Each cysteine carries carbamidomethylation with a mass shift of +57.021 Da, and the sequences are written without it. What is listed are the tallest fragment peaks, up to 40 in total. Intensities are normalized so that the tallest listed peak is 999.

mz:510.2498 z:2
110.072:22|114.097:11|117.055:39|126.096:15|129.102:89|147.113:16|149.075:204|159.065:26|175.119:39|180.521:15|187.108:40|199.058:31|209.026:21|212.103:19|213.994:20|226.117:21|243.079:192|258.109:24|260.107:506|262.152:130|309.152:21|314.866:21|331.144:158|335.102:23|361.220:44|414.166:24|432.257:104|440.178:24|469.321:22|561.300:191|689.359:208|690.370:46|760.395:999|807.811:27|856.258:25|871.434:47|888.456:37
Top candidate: MQAQEAVSR (0.99)
Elemental formula: C40H70N14O15S
Error: -1.5 ppm
Share of listed intensity explained: 78%
Backbone bonds with an ion: 8 of 8
Precursor neutral mass: 1018.485 Da
Order not shown by the fragments: none
Fragment assignments:
760.40,y7
260.11,b2
689.36,y6
243.08,b2-NH3
561.30,y5
331.14,b3
262.15,y2
432.26,y4
871.43,y8-NH3
361.22,y3
187.11,int. VS
175.12,y1
888.46,y8
258.11,int. QE

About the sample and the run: Sample: Homo sapiens. The data were collected using HCD fragmentation.